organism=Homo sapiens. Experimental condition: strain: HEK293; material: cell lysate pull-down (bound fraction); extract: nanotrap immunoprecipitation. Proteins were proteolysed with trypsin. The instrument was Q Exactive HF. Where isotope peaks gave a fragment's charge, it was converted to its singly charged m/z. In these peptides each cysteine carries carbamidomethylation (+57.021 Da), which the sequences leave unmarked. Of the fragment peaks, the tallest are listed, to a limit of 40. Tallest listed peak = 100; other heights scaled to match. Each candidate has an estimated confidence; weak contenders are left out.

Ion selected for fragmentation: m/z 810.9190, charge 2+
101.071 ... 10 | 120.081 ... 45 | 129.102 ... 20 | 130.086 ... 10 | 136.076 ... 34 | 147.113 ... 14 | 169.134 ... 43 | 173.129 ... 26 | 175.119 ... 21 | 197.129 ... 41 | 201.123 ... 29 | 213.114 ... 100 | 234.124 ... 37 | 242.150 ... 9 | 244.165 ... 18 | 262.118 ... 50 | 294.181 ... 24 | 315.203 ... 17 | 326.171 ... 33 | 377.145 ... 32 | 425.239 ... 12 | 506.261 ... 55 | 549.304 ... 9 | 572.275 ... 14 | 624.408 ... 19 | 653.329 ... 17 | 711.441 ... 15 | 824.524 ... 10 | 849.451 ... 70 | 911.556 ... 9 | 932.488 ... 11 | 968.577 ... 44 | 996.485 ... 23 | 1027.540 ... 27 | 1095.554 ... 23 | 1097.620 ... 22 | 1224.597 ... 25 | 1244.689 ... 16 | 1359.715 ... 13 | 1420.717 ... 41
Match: NFDFEGSLSPVIAPK (99%)
Chemical formula: C75H113N17O23
Precursor mass error: +2.4 ppm
Cleavages seen: 11 of 14
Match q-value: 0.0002
From protein: Anaphase-promoting complex subunit 1 (ANAPC1, Q9H1A4)
Residues: 680-694
Organism: Homo sapiens
Observed mass: 1619.823 Da
Annotation: b(2) (262.118); imm(F) (120.081); y(10) (968.577); a(2) (234.124); b(3) (377.145); y(11) (1097.620); y(1)-H2O (129.102); y(6) (624.408); y(2) (244.165); y(3) (315.203); y(12) (1244.689); y(7) (711.441); y(1) (147.113); y(13) (1359.715); y(1)-NH3 (130.086); y(8) (824.524); y(9) (911.556)